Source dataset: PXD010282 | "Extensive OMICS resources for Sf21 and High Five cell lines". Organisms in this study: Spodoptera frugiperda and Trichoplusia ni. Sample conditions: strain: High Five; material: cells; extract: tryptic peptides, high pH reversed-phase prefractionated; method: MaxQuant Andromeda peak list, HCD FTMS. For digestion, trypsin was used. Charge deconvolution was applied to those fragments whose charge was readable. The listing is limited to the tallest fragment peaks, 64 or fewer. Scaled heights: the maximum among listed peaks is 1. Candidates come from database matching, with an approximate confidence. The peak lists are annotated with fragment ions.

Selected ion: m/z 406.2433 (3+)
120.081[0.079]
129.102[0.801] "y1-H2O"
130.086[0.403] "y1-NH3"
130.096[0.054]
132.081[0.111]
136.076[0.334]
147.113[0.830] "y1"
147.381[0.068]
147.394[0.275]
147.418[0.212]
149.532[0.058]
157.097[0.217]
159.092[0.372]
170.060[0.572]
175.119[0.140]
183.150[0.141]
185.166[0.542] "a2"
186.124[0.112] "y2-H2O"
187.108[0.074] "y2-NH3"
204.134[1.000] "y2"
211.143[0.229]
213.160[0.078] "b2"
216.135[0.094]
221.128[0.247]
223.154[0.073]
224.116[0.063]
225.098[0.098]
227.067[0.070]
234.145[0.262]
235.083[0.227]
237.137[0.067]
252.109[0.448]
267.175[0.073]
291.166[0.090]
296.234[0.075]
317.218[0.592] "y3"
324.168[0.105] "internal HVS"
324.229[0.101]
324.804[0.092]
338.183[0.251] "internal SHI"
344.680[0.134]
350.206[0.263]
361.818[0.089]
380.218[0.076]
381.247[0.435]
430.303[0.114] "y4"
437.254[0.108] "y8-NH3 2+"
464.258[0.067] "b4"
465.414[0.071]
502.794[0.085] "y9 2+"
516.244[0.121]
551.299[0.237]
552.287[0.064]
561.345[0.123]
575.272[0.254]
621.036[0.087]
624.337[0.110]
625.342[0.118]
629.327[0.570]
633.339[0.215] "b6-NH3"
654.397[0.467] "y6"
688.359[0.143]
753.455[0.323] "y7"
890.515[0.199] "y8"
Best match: VLNHVSHILGK (very strong)
Mods: none; Chemical formula: C55H93N17O14; Error: -0.6 ppm; Share of listed intensity explained: 45%; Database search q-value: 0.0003